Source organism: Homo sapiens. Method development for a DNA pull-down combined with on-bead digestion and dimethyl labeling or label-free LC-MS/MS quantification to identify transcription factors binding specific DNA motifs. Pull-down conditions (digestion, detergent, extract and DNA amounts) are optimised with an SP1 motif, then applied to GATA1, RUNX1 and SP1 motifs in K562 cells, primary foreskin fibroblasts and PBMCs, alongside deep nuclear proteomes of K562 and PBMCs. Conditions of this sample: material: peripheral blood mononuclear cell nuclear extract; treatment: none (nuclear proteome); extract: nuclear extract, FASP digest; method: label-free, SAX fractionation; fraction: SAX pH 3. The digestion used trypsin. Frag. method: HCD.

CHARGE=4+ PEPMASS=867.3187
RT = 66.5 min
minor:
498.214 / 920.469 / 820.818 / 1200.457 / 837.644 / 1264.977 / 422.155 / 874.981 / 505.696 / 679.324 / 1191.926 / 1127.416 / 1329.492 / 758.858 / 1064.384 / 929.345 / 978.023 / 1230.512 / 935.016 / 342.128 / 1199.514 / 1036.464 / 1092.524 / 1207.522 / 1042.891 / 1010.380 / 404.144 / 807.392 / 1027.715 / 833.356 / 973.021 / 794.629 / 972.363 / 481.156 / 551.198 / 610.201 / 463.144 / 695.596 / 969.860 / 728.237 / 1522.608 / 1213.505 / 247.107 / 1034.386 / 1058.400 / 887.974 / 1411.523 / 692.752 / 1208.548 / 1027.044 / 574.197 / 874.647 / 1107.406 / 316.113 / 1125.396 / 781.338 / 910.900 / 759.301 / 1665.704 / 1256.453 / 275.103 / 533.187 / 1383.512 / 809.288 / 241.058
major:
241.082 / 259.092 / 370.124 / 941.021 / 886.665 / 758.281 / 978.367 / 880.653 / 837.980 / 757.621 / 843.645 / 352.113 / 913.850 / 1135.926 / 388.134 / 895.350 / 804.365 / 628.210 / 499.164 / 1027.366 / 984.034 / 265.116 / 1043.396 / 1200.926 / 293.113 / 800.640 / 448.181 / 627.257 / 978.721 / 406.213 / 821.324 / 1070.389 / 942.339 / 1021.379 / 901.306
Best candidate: EEEEEYEEEGEEEGEKEEEDDHMEYC[Carbamidomethyl]R
Confidence in the match: high, 99%
Precursor error: +1.2 ppm; Share of listed intensity explained: 60%; Source protein: Chromodomain-helicase-DNA-binding protein 3 (CHD3, Q12873); Species: Homo sapiens; Measured neutral mass: 3465.246 Da
Annotated peaks: 241.082 [b2-H2O], 259.092 [b2], 265.116 [internal EY-CO], 275.103 [internal EY-H2O], 293.113 [internal EY], 316.113 [internal EEG], 370.124 [b3-H2O], 388.134 [b3], 404.144 [internal EEY-H2O], 422.155 [internal EEY], 448.181 [y6^2], 498.214 [y3], 499.164 [b4-H2O], 505.696 [y7^2], 551.198 [internal EEEY], 627.257 [y4], 628.210 [b5-H2O], 695.596 [y16^3], 757.621 [y18^3], 800.640 [y19^3], 809.288 [b6], 820.818 [y12^2], 821.324 [y12^2 isotope], 843.645 [y20^3], 886.665 [y21^3], 895.350 [y6], 913.850 [y14^2], 941.021 [y22^3], 969.860 [y15-NH3^2], 978.367 [y15^2], 984.034 [y23^3], 1010.380 [y7], 1027.044 [y24^3], 1034.386 [y16-NH3^2], 1042.891 [y16^2], 1043.396 [y16^2 isotope], 1107.406 [y17^2], 1125.396 [y8], 1127.416 [y18-NH3^2], 1135.926 [y18^2], 1191.926 [y19-NH3^2], 1200.457 [y19^2], 1256.453 [y20-NH3^2], 1264.977 [y20^2], 1329.492 [y21^2], 1383.512 [y10], 1411.523 [b23-H2O^2]